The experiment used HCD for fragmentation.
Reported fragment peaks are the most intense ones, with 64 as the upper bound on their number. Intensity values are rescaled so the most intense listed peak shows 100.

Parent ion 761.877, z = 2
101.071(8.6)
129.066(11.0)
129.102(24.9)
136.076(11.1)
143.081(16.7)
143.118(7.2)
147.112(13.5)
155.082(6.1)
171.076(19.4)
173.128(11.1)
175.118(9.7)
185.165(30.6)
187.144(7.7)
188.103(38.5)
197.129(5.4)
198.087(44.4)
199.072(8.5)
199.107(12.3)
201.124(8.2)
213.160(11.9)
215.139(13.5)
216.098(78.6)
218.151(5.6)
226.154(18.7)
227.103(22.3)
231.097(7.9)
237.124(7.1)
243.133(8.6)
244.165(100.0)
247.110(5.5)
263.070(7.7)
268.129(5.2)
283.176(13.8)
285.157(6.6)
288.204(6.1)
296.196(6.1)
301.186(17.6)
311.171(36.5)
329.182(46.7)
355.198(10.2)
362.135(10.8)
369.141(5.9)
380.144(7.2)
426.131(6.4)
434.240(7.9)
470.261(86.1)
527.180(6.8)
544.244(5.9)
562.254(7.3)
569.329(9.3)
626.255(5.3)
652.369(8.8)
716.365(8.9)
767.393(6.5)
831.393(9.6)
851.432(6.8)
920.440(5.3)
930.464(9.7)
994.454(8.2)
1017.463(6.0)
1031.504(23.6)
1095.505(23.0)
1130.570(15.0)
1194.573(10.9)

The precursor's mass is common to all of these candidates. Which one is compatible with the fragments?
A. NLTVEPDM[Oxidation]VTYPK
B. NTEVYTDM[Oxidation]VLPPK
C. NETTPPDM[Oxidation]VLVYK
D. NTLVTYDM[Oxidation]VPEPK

Result: D, NTLVTYDM[Oxidation]VPEPK.

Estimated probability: 99%
Peaks accounted for: y1-H2O+ = 129.102; imm(Y) = 136.076; y1+ = 147.112; int. VT-CO = 173.128; int. LV-CO = 185.165; int. TL-CO = 187.144; a2+ = 188.103; int. VP = 197.129; b2-H2O+ = 198.087; b2-NH3+ = 199.072; int. PE-CO = 199.107; int. VT = 201.124; int. LV = 213.160; int. TL = 215.139; b2+ = 216.098; y2-H2O+ = 226.154; int. PE = 227.103; y2+ = 244.165; int. M[Oxidation]V = 247.110; int. DM[Oxidation] = 263.070; a3+ = 301.186; b3-H2O+ = 311.171; b3+ = 329.182; y3-H2O+ = 355.198; int. DM[Oxidation]V = 362.135; int. TYD = 380.144; int. YDM[Oxidation] = 426.131; y4+ = 470.261; int. TYDM[Oxidation] = 527.180; y5+ = 569.329; y6-CH4SO+ = 652.369; y6+ = 716.365; y7-CH4SO+ = 767.393; y7+ = 831.393; y8+ = 994.454; y9-CH4SO+ = 1031.504; y9+ = 1095.505; y10-CH4SO+ = 1130.570; y10+ = 1194.573